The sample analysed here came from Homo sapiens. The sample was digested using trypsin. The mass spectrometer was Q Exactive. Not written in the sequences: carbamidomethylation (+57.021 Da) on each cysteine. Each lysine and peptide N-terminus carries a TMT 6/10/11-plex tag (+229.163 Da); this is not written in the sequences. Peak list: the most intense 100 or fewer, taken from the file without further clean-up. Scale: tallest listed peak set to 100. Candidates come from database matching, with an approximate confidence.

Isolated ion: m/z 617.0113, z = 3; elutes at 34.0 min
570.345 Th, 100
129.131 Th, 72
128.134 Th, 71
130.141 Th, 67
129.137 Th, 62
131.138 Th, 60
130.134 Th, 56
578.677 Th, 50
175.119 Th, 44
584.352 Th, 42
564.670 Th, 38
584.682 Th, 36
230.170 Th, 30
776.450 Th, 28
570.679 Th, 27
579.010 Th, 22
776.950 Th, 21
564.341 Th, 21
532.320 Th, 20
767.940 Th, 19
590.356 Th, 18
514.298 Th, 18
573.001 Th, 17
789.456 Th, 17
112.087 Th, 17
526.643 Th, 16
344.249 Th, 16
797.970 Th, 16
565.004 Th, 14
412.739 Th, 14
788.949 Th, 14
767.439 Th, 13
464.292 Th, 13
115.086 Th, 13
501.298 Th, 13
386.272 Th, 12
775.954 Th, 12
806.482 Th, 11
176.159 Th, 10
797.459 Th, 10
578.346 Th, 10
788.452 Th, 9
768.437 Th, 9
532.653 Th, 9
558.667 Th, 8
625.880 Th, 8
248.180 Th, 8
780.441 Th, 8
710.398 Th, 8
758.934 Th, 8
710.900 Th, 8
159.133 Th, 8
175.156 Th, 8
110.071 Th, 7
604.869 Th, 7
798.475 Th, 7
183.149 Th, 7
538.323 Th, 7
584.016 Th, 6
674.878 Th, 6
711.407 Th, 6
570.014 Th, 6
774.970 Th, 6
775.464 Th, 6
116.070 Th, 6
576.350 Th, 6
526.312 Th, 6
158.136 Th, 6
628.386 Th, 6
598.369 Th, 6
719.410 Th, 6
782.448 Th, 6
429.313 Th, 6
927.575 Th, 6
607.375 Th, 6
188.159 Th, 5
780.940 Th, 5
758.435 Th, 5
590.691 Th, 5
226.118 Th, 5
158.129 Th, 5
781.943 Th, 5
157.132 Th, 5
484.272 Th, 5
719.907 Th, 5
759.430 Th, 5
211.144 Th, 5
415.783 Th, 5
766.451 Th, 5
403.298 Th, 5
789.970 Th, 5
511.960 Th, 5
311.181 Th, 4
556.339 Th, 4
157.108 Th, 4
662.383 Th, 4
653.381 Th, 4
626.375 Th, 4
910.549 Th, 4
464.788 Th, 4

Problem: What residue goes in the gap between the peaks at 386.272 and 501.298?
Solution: Observed 115.026, residue mass 115.027, matched to aspartate (D).

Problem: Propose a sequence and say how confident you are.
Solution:
#1 RDKS[+79.9663]PGRPLER	secure

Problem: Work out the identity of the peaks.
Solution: y1+ = 175.119 | y4+ = 514.298 | y7++ = 412.739 | b1+ = 386.272 | b2+ = 501.298 | y1-H2O+ = 157.108 | y5-NH3+ = 653.381 | y6-NH3+ = 710.398 | y9-H3PO4++ = 625.880 | b2-NH3+ = 484.272 | b4-H3PO4+ = 927.575 | b4-H3PO4++ = 464.292 | prec-H3PO4+++ = 584.352 | immonium R-NH3 = 112.087 | intact tag = 230.170 | reporter = 128.134 | reporter = 129.131 | reporter = 129.137 | reporter = 130.134 | reporter = 130.141 | reporter = 131.138 | prec-H3PO4+++ M+1 = 584.682 | y6-NH3+ M+1 = 711.407

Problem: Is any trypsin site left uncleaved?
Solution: No cut occurred after R1 and K3, so the count is 2.

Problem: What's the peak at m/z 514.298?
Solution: At m/z 514.298: y4+, corresponding to the last 4 residues (PLER), charge 1+.

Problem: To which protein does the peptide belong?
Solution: Citron Rho-interacting kinase (CIT, O14578), residues 1968 to 1978.